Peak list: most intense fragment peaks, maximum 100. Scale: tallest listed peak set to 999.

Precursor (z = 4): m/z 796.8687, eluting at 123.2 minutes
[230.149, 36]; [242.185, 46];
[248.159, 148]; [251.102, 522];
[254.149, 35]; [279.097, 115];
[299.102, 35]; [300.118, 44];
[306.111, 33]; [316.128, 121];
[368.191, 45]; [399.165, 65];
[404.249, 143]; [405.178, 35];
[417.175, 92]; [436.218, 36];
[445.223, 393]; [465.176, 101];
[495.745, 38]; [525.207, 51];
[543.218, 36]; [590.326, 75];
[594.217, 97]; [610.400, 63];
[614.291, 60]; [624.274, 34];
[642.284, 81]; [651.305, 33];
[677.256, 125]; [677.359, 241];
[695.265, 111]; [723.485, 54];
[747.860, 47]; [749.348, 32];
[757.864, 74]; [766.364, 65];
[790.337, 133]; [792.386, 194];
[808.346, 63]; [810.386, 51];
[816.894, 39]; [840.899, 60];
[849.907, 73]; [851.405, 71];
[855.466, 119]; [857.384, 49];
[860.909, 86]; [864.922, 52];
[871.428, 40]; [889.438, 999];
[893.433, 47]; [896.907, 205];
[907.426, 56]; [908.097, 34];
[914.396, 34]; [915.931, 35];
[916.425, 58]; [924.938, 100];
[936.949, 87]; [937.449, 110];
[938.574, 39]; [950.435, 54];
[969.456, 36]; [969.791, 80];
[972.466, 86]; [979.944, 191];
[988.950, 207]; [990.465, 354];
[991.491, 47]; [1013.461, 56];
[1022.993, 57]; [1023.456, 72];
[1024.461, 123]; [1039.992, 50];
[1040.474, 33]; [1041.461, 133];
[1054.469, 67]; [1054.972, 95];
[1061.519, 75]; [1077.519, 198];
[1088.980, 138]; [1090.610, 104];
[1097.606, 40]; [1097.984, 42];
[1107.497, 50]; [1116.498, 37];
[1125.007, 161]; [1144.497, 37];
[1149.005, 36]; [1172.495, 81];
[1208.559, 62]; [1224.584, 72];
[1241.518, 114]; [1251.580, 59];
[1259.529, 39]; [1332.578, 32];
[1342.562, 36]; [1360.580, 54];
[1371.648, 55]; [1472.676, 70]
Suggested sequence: DYWETLKPASGRPMC(+57.02)PSMSTPDSWGVTK, probability 0.99
PTMs: carbamidomethylation on C15
Theoretical neutral mass: 3183.4464 Da
Precursor mass error: -0.2 ppm
Explained intensity: 61%
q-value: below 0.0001
Stretches of unproven order: D1-Y2, P8-M14, P16-S17, G25-V26, T27-K28
Peak identities:
889.438 y8
251.102 a2
445.223 y8++
677.359 y6
988.950 b17++
896.907 b15++
1077.519 y10
792.386 y7
979.944 b17-H2O++
1125.007 y21++
248.159 y2
404.249 y4
1088.980 b19-H2O++
790.337 b6-H2O
677.256 b5-H2O
316.128 internal WE
279.097 b2
695.265 b5
465.176 b3
594.217 b4
1054.972 b18++ 13C
417.175 internal WET
972.466 y9-H2O
642.284 internal PDSWGV
969.791 y26+++ 13C
590.326 y5
1054.469 b18++
399.165 internal WET-H2O
808.346 b6
1208.559 y11
907.426 y25+++
242.185 internal LK
300.118 internal PDS
1097.984 b19++
871.428 y8-H2O
816.894 b14++
495.745 y9++
1116.498 y21-NH3++
230.149 y2-H2O
436.218 y8-H2O++
543.218 internal PDSWG
969.456 y26+++
306.111 internal SMS

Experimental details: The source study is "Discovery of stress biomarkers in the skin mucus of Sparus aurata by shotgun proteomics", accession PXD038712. The sample was taken from Sparus aurata. Recorded for this sample: material: skin mucus; treatment: hypoxia. Enzyme used for proteolysis: trypsin. MS instrument: Q Exactive.